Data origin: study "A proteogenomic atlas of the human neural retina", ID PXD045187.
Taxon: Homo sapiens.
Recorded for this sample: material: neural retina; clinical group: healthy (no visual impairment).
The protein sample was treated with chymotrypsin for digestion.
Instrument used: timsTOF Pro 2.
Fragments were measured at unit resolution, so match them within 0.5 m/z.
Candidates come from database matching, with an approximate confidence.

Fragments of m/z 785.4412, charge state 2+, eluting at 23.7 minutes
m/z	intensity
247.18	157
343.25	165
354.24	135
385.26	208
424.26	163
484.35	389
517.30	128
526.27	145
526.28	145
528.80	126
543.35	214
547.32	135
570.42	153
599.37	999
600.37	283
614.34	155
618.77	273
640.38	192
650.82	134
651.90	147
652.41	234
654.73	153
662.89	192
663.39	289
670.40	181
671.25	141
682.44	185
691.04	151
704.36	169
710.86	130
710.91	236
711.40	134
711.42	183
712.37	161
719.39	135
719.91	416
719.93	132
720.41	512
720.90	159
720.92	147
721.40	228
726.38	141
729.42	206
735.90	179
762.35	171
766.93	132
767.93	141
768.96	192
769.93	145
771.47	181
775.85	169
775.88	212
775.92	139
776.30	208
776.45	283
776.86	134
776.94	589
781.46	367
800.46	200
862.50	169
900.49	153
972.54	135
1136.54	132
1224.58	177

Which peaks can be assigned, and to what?
670.40 = y6, 771.47 = y7, 484.35 = b4, 900.49 = b8, 719.91 = b13++, 652.41 = y6-H2O, 354.24 = b3-NH3, 682.44 = b6-H2O, 781.46 = b7-H2O, 343.25 = a3, 599.37 = y5 or b5, 776.45 = precursor-H2O++

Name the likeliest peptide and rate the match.
- KELLDTVTAPQKNL [very high]

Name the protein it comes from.
Pigment epithelium-derived factor (SERPINF1, P36955), residues 123 to 136.

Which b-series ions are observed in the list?
b4, b8 and b13.